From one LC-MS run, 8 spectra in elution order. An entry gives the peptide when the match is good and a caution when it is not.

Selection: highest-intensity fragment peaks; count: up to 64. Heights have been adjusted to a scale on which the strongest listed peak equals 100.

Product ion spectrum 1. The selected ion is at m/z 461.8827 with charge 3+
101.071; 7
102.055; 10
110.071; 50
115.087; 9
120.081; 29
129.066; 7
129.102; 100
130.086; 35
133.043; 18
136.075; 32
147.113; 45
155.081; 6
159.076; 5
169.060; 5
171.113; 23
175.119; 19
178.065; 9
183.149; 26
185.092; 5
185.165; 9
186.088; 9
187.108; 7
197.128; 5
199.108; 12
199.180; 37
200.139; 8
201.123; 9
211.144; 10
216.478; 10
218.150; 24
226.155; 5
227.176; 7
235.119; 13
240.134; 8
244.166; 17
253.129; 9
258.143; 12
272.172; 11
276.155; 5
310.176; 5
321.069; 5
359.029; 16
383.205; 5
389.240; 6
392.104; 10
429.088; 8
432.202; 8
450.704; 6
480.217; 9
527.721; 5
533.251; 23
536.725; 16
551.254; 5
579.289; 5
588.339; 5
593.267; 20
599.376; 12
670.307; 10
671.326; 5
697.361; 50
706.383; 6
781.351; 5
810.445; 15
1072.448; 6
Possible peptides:
- TPLGDTT[Formyl]HTC[Carbamidomethyl]PR	50%
- TPLGDT[Formyl]THTC[Carbamidomethyl]PR	40%
Peaks accounted for (best match): y1 (175.119), y2 (272.172), y3 (432.202), y4 (533.251), y5 (670.307), y7++ (450.704), y9 (1072.448), y9++ (536.725), y10++ (593.267), b2 (199.108), y9-H2O++ (527.721), a2 (171.113), imm H (110.071), imm C(cam) (133.043)

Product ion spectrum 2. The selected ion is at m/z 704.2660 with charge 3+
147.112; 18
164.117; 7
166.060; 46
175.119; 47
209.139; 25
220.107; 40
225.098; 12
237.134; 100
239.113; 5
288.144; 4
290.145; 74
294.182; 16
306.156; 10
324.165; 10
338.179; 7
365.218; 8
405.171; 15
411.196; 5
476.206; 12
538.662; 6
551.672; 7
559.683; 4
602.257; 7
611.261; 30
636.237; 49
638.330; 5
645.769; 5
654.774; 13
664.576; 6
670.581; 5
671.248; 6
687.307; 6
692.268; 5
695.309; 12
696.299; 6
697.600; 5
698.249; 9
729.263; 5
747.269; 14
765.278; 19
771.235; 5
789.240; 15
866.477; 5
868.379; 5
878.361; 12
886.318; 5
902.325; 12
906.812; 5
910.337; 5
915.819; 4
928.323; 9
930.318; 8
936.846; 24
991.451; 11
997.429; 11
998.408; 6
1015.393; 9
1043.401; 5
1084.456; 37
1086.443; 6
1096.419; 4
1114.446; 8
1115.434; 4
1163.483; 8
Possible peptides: unknown

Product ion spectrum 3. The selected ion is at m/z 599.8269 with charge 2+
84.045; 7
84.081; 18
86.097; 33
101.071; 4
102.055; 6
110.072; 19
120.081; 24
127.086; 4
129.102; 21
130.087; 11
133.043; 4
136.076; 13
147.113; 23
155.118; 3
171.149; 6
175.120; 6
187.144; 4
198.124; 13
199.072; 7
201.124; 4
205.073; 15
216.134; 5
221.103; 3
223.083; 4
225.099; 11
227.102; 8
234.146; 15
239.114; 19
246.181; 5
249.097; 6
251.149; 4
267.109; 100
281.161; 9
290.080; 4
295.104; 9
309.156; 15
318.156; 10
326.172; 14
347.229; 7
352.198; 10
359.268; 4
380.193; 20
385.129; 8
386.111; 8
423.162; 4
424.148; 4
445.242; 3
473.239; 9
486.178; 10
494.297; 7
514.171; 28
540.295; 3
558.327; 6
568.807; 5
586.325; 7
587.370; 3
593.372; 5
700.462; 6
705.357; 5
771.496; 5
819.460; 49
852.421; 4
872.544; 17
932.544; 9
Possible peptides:
- [Formyl]-THLPEVFLSK	70%
- T[Formyl]HLPEVFLSK	15%
Peaks accounted for (best match): y1 (147.113), y2 (234.146), y3 (347.229), y4 (494.297), y5 (593.372), y7 (819.460), y8 (932.544), b2 (267.109), b3 (380.193), b6 (705.357), b7 (852.421), y1-H2O (129.102), y1-NH3 (130.087), y2-H2O (216.134), b2-H2O (249.097), a1 (102.055), a2 (239.114), a3 (352.198), internal-LS (201.124), internal-PE (227.102), internal-HL (251.149), internal-PEV (326.172), internal-PEVF (473.239), internal-PEVFL (586.325), imm E-H2O (84.045), imm K-NH3 (84.081), imm L/I (86.097), imm H (110.072), imm F (120.081)

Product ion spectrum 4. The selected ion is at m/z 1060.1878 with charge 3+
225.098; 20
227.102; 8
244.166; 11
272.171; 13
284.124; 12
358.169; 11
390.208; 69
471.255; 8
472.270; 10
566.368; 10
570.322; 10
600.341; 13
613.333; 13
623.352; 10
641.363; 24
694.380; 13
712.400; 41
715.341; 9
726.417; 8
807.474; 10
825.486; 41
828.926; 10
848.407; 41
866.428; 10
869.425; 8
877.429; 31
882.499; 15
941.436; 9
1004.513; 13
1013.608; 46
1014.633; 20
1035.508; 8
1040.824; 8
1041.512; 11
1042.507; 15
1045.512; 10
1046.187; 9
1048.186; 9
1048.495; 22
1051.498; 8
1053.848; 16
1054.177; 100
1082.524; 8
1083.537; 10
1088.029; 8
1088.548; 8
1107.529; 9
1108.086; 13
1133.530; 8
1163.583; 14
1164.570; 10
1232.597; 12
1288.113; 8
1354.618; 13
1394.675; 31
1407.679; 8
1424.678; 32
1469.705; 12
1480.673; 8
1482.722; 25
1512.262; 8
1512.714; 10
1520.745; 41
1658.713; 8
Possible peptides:
- HSTIFENLANK[Trimethyl]ADRDQYELLC[Carbamidomethyl]LDNTR	40%
Peaks accounted for: y3 (390.208), y8 (1004.513), y11 (1424.678), y13++ (848.407), y15++ (941.436), y17++ (1083.537), y20++ (1232.597), b2 (225.098), b6 (715.341), b6++ (358.169), b18++ (1088.029), y11-NH3 (1407.679), y21-H2O++ (1288.113), y25-H2O++ (1512.262), y25-NH3++ (1512.714), b15-NH3++ (869.425), parent-H2O+++ (1054.177), internal-NK[Trimethyl]AD (471.255)

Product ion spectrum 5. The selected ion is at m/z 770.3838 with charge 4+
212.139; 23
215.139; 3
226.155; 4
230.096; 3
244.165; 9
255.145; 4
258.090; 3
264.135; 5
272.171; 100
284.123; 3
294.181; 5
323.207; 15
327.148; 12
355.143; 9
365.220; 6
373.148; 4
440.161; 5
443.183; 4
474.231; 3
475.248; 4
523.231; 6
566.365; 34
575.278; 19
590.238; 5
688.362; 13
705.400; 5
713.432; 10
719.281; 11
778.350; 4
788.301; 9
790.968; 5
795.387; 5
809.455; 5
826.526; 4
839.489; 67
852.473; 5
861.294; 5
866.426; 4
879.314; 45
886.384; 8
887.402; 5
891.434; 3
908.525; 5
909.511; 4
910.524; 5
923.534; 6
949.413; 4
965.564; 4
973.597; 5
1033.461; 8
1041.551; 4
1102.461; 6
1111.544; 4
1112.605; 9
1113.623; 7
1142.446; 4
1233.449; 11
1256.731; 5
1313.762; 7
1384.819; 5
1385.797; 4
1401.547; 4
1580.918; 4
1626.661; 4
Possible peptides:
- [Acetyl]-KC[Carbamidomethyl]C[Carbamidomethyl]VEC[Carbamidomethyl]PPC[Carbamidomethyl]PAPPVAGPSVFLFPPKPK	55%
- K[Acetyl]C[Carbamidomethyl]C[Carbamidomethyl]VEC[Carbamidomethyl]PPC[Carbamidomethyl]PAPPVAGPSVFLFPPKPK	30%
Peaks accounted for (best match): y2 (244.165), y5 (566.365), y6 (713.432), y7 (826.526), y8 (973.597), y11 (1256.731), y12 (1313.762), y15 (1580.918), y15++ (790.968), y16++ (839.489), y18++ (923.534), b4 (590.238), b5 (719.281), b6 (879.314), b6++ (440.161), b9 (1233.449), b11 (1401.547), y2-H2O (226.155), b6-H2O (861.294), internal-PPV (294.181), internal-PPK (323.207), internal-C[Carbamidomethyl]PP (355.143), internal-APPV (365.220), internal-PPC[Carbamidomethyl]PA (523.231)

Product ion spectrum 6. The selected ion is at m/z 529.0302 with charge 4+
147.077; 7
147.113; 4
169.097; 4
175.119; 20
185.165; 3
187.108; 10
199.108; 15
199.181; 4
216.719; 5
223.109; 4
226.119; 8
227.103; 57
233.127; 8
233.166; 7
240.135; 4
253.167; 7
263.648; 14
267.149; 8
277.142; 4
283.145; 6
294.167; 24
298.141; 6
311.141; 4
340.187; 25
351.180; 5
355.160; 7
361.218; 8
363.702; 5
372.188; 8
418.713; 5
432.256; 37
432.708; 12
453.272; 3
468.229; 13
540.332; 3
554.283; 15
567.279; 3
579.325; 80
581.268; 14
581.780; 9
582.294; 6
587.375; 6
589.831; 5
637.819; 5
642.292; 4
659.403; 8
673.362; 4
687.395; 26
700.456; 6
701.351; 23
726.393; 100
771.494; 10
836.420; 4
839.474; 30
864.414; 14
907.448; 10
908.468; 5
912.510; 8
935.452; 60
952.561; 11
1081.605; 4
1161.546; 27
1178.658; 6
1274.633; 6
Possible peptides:
- RHPYFYAPELLFFAK[Carboxymethyl]R	75%
Peaks accounted for: y1 (175.119), y2 (361.218), y3 (432.256), y4 (579.325), y5 (726.393), y5++ (363.702), y6 (839.474), y7 (952.561), y8 (1081.605), y9 (1178.658), y9++ (589.831), b2 (294.167), b4 (554.283), b5 (701.351), b5++ (351.180), b6 (864.414), b6++ (432.708), b7 (935.452), b7++ (468.229), b9 (1161.546), b10 (1274.633), b10++ (637.819), b2-NH3 (277.142), b3-H2O++ (187.108), a6 (836.420), internal-AP (169.097), internal-PE-CO (199.108), internal-PE (227.103), internal-YF-CO (283.145), internal-APE (298.141), internal-YF (311.141), internal-PEL (340.187), internal-PELL (453.272), internal-PYFYA (642.292)

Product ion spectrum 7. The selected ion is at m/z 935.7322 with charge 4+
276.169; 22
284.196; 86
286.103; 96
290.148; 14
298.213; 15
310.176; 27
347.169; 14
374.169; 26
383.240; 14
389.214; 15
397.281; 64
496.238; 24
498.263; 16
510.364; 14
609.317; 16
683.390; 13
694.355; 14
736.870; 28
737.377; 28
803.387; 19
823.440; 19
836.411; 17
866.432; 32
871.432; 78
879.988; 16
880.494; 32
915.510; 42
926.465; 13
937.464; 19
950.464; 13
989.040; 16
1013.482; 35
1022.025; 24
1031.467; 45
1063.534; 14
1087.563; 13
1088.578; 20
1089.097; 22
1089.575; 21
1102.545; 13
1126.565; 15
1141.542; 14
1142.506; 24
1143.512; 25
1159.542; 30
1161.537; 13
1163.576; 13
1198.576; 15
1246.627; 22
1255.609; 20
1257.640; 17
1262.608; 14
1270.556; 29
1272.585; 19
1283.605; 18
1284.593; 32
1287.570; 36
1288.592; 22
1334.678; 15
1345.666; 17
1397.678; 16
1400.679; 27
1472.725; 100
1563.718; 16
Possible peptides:
- FKDLGEENFK[Trimethyl]ALVLIAFAQYLQQC[Carbamidomethyl]PFEDHVK	30%
Peaks accounted for: y3 (383.240), y4 (498.263), y7 (871.432), y8 (1031.467), y9 (1159.542), y10 (1287.570), y11 (1400.679), y12 (1563.718), b2 (276.169), b15++ (880.494), b19++ (1089.097), y9-NH3 (1142.506), y10-NH3 (1270.556), b3-NH3 (374.169), internal-ALV (284.196), internal-AFA (290.148), internal-LIA (298.213), internal-FAQ (347.169), internal-ALVL (397.281), y9-NH3 M+1 (1143.512)

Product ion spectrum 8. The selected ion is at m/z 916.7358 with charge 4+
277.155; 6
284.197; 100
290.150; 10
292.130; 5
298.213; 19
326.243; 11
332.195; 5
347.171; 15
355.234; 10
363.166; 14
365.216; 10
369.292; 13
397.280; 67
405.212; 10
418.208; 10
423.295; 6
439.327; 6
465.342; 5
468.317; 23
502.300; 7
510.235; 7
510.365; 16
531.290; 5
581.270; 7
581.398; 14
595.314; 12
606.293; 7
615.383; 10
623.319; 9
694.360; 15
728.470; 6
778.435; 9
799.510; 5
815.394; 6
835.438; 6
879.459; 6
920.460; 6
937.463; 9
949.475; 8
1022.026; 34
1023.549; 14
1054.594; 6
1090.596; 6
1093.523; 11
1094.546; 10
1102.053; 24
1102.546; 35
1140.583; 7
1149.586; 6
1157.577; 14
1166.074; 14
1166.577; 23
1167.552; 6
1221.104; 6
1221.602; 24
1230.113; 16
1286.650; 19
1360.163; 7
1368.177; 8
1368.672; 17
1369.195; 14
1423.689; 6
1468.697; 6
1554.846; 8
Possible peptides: unknown

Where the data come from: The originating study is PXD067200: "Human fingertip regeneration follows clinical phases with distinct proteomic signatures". Sample origin: Homo sapiens. Experimental condition: material: wound fluid; clinical group: fingertip amputation wound; treatment: silicone finger cap. Proteolysis: trypsin. MS used: Q Exactive HF.